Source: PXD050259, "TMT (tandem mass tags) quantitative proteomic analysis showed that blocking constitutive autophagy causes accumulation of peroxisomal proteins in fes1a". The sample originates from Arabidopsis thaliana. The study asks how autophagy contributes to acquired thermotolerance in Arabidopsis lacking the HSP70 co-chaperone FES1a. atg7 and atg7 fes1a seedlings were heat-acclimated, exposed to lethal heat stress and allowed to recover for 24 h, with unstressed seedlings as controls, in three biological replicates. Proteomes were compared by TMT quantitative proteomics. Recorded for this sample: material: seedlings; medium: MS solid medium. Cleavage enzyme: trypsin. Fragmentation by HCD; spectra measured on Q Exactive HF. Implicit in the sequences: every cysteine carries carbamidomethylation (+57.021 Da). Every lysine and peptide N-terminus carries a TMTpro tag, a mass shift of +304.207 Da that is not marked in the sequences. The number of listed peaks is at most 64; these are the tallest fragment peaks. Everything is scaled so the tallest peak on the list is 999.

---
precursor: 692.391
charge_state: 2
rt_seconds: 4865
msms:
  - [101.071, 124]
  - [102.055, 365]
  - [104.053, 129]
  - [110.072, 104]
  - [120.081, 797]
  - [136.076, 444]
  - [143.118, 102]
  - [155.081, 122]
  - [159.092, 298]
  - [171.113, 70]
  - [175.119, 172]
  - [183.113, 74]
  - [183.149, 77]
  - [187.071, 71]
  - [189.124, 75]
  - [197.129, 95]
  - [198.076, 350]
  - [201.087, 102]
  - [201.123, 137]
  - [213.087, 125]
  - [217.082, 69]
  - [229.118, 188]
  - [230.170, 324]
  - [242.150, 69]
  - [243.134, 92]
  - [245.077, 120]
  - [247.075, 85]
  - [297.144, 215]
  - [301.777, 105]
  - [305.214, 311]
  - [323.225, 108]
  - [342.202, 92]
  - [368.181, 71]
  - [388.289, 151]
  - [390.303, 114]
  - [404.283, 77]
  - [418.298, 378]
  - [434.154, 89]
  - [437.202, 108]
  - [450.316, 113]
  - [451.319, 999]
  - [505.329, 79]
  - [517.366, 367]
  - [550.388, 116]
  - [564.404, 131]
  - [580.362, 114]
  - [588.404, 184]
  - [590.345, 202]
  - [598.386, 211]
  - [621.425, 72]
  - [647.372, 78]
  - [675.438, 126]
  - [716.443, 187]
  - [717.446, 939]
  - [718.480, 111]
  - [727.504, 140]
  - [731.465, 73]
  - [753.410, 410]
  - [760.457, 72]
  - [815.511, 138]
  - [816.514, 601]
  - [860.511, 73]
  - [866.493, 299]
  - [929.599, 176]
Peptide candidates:
#1 LGDYLIESGL - 95%
Mods: only the fixed ones | Elemental formula: C57[13C]7H103N11[15N]2O20 | Calculated mass: 1382.7618 Da | Bond coverage: 5 of 9 | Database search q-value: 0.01 | Species: Arabidopsis thaliana | Observed mass: 1382.767 Da | Order not shown by the fragments: G2-D3, I6-S8, G9-L10
Assigned peaks:
136.076 → Y immonium
753.410 → b4
418.298 → b1
102.055 → E immonium
305.214 → cleaved tag
866.493 → b5
590.345 → b3
390.303 → a1
189.124 → y2
171.113 → y2-H2O